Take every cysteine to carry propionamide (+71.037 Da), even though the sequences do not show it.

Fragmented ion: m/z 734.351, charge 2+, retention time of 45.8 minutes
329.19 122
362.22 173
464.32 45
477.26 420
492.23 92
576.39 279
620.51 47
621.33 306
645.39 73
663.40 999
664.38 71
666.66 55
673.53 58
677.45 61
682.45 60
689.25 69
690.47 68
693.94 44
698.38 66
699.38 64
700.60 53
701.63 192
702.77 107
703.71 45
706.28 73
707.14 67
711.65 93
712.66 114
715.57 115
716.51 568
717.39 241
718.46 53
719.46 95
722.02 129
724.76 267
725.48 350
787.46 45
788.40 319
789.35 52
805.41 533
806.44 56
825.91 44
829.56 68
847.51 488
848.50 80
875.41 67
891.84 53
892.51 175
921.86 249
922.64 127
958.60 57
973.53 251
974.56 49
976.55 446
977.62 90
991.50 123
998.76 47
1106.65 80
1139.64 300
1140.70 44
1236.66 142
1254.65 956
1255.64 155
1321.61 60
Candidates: {"NVDYELASVDGGTK": 0.99}
Chemical formula: C62H98N16O25 | Theoretical neutral mass: 1466.6889 Da | Species: Clostridioides difficile | Precursor neutral mass: 1466.687 Da | Specificity: one end was not made by the enzyme | Residues whose order the peaks leave open: L6-A7, G11-T13
Annotation: 663.40: y7 | 1254.65: y12 | 805.41: b7 | 847.51: y9 | 976.55: y10 | 477.26: y5 | 725.48: parent-H2O 2+ | 788.40: b7-NH3 | 621.33: b5 | 1139.64: y11 | 576.39: y6 | 973.53: b9-H2O | 892.51: b8 | 362.22: y4 | 1255.64: y12 13C | 1236.66: y12-H2O | 991.50: b9 | 329.19: b3 | 492.23: b4 | 977.62: y10 13C | 848.50: y9 13C | 1106.65: b10 | 645.39: y7-H2O | 664.38: y7 13C | 829.56: y9-H2O | 875.41: b8-NH3 | 677.45: y13 2+ | 1321.61: b13 | 958.60: y10-H2O | 806.44: b7 13C | 789.35: b7-NH3 13C | 464.32: a4 | 787.46: b7-H2O | 1140.70: y11 13C

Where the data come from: Taxonomy: Clostridioides difficile 630. Sample details: strain: 630Δerm; material: cells; extract: cytosolic protein fraction; medium: brain heart infusion (BHI) complex medium; time: late exponential phase; internal standard: 15N-labelled cells grown on 15N-CDCM. Proteolysis was carried out with trypsin. Spectra from LTQ Orbitrap Velos, fragmentation method CID. Fragments were measured at unit resolution, so match them within 0.5 m/z.